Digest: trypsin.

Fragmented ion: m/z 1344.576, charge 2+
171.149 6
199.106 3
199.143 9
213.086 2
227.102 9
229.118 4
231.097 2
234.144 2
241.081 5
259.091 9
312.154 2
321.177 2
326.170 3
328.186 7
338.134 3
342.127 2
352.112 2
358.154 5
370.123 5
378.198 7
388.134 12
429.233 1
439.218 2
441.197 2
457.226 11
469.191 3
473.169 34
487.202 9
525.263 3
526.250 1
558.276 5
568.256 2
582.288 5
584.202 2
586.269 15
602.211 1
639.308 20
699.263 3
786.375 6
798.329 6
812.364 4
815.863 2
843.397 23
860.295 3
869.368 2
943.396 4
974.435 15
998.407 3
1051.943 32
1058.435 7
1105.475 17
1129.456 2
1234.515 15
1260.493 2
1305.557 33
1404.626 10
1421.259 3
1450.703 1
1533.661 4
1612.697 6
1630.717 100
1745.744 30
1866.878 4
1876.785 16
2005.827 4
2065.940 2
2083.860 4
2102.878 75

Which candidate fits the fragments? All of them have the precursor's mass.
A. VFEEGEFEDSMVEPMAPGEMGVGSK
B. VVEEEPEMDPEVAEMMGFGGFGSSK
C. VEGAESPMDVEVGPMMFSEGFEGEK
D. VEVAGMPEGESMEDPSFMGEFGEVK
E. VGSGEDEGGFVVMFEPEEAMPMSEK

Which one? B, VVEEEPEMDPEVAEMMGFGGFGSSK. Matches (b and y ions) = 1 for A, 28 for B, 1 for C, 2 for D and 0 for E.

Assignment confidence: 0.99
Assigned peaks: 234.144 = y2 +SK | 321.177 = y3 +S | 378.198 = y4 +G | 525.263 = y5 +F | 582.288 = y6 +G | 639.308 = y7 +G | 786.375 = y8 +F | 843.397 = y9 +G | 974.435 = y10 +M | 1105.475 = y11 +M | 1234.515 = y12 +E | 1305.557 = y13 +A | 1404.626 = y14 +V | 1533.661 = y15 +E | 1630.717 = y16 +P | 815.863 = y16 2+ | 1745.744 = y17 +D | 1876.785 = y18 +M | 2005.827 = y19 +E | 2102.878 = y20 +P | 1051.943 = y20 2+ | 199.143 = b2 +VV | 328.186 = b3 +E | 457.226 = b4 +E | 586.269 = b5 +E | 812.364 = b7 +PE | 943.396 = b8 +M | 1058.435 = b9 +D | 1612.697 = y16-H2O | 439.218 = b4-H2O | 568.256 = b5-H2O | 171.149 = a2 | 429.233 = a4 | 558.276 = a5 | 199.106 = internal EP-CO | 213.086 = internal DP | 227.102 = internal EP | 229.118 = internal VE | 231.097 = internal EE-CO | 241.081 = internal EE-H2O | 259.091 = internal EE | 326.170 = internal PEV | 342.127 = internal DPE | 370.123 = internal EEE-H2O | 388.134 = internal EEE | 441.197 = internal DPEV | 473.169 = internal PEMD | 487.202 = internal VEEE | 526.250 = internal PEVAE | 699.263 = internal PEMDPE